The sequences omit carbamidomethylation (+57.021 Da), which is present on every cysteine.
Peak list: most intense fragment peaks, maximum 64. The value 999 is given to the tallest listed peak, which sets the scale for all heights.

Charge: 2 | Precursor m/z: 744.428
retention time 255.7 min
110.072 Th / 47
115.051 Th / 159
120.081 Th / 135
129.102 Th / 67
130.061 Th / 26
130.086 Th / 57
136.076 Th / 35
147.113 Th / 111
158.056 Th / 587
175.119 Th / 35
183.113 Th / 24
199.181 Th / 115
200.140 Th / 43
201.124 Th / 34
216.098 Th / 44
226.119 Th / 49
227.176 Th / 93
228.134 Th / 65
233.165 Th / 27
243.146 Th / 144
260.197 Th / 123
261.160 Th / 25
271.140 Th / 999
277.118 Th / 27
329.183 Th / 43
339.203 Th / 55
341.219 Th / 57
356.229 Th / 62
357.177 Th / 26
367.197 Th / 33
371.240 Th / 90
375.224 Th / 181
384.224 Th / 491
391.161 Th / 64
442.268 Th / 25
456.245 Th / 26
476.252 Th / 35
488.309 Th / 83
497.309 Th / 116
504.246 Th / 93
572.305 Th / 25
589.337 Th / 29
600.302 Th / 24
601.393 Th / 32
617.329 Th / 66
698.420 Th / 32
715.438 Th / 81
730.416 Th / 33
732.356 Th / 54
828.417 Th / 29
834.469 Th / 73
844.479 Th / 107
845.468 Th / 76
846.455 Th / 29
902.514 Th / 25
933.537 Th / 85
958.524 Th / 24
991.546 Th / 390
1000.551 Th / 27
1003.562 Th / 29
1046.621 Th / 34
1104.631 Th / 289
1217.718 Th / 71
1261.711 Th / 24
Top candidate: [+43.0058]-NLLIFENLIDLK, probability 99%
Molecular formula: C69H114N16O20
Explained intensity: 78%
Cleavages seen: 11 of 11
Protein match: DNA-dependent protein kinase catalytic subunit (PRKDC, P78527)
Protein's organism: Homo sapiens
Neutral mass: 1486.841 Da
Fragment annotation:
147.113 y1
260.197 y2
375.224 y3
488.309 y4
601.393 y5
715.438 y6
844.479 y7
991.546 y8
1104.631 y9
1217.718 y10
158.056 b1
271.140 b2
384.224 b3
497.309 b4
1000.551 b8
129.102 y1-H2O
130.086 y1-NH3
367.197 b3-NH3
130.061 a1
243.146 a2
356.229 a3
199.181 int LL-CO
200.140 int NL-CO
227.176 int LL
228.134 int NL
233.165 int IF-CO
261.160 int IF
277.118 int FE
341.219 int NLI
357.177 int ENL
391.161 int FEN
456.245 int NLID
504.246 int IFEN
120.081 immonium F

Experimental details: The sample material stems from Homo sapiens. Protein cleavage by trypsin. Precursor fragmentation: HCD.